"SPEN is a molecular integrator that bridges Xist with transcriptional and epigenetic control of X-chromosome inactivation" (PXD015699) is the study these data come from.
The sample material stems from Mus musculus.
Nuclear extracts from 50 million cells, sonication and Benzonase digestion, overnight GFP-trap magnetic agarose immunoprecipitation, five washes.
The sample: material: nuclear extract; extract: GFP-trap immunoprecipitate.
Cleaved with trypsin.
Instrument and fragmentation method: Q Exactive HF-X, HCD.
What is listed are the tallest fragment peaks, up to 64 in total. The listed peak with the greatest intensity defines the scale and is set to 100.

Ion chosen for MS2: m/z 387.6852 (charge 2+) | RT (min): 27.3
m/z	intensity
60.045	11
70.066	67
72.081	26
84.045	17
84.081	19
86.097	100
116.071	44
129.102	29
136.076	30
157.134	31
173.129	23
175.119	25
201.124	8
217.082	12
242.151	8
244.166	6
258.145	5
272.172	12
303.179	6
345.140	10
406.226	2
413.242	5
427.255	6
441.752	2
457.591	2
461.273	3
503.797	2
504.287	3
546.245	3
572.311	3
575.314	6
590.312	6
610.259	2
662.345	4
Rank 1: SEQLSNP, weak
Precursor neutral mass: 773.356 Da
Peaks accounted for:
60.045 a1
70.066 P immonium
84.045 E-H2O immonium
86.097 L/I immonium
116.071 y1
173.129 int. LS-CO
201.124 int. LS
217.082 b2
242.151 int. QL
345.140 b3